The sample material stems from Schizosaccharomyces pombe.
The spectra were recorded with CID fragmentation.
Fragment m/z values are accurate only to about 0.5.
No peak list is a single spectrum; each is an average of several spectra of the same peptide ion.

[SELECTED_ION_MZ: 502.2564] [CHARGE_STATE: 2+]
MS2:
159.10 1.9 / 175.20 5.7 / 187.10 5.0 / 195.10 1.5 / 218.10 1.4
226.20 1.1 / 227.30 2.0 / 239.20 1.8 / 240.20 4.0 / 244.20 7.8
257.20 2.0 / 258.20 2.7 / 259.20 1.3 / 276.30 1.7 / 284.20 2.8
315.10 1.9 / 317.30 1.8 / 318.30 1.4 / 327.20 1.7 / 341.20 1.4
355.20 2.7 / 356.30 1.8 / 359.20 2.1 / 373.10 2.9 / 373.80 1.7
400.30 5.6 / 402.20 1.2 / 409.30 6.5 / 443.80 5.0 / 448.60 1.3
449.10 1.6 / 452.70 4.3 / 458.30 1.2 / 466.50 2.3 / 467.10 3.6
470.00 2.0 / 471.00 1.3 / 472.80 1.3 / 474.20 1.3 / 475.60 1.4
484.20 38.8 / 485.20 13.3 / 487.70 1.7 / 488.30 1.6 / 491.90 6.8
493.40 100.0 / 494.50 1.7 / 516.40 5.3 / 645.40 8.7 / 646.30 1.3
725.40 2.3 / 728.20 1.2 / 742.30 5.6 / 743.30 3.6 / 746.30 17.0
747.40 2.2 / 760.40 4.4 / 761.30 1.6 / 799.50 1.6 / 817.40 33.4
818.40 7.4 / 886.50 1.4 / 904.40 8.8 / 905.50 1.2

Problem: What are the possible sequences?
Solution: VSATENSAPK (99%)

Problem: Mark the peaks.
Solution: 187.10: b2, 240.20: b3-18, 244.20: y2, 258.20: b3, 359.20: b4, 409.30: y8(2+), 452.70: y9(2+), 493.40: precursor-18(2+), 516.40: y5, 645.40: y6, 646.30: y6 13C, 742.30: b8-18, 746.30: y7, 747.40: y7 13C, 760.40: b8, 761.30: b8 13C, 817.40: y8, 818.40: y8 13C, 904.40: y9, 905.50: y9 13C

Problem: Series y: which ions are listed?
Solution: y2, y5, y6, y7, y8 and y9.